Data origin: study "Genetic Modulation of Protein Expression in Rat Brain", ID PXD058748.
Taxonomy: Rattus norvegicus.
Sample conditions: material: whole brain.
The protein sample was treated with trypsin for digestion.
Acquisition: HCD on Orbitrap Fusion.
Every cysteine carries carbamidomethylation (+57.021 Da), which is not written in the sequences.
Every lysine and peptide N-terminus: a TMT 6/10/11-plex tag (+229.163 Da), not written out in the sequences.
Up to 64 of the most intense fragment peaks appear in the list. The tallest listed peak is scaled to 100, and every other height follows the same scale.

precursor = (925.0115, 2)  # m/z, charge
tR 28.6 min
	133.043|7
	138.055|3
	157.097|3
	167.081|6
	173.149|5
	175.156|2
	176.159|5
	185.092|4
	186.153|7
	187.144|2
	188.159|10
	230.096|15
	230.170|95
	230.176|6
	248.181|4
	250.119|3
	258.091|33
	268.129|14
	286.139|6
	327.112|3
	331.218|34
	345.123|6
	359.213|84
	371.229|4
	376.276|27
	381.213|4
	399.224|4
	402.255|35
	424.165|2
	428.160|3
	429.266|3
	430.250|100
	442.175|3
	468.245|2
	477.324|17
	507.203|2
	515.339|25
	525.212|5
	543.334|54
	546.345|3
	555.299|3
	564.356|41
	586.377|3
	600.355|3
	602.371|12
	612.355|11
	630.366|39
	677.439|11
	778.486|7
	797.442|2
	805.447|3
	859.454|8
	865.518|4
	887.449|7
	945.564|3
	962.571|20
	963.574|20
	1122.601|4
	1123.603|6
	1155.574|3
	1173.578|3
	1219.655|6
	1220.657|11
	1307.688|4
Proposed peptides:
1) EALSPCPSTISTK	near certain, 99%
Modified residues: only the fixed ones
Molecular formula: C74[13C]8H139N17[15N]2O26S
Mass error: +0.9 ppm
Intensity explained: 87%
Bonds covered: 12 of 12
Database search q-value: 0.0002
Peak identities: 376.276 is y1, 477.324 is y2, 564.356 is y3, 677.439 is y4, 778.486 is y5, 865.518 is y6, 962.571 is y7, 1122.601 is y8, 1219.655 is y9, 359.213 is b1, 430.250 is b2, 543.334 is b3, 630.366 is b4, 887.449 is b6, 546.345 is y3-H2O, 612.355 is b4-H2O, 331.218 is a1, 402.255 is a2, 515.339 is a3, 602.371 is a4, 859.454 is a6, 157.097 is SP-CO internal, 167.081 is SP-H2O internal, 185.092 is SP internal, 230.096 is PC-CO internal, 258.091 is PC internal, 268.129 is PST-H2O internal, 286.139 is PST internal, 327.112 is SPC-H2O internal, 345.123 is SPC internal, 399.224 is PSTI internal, 442.175 is SPCP internal, 133.043 is immonium C(cam), 230.170 is cleaved tag, 963.574 is y7 M+1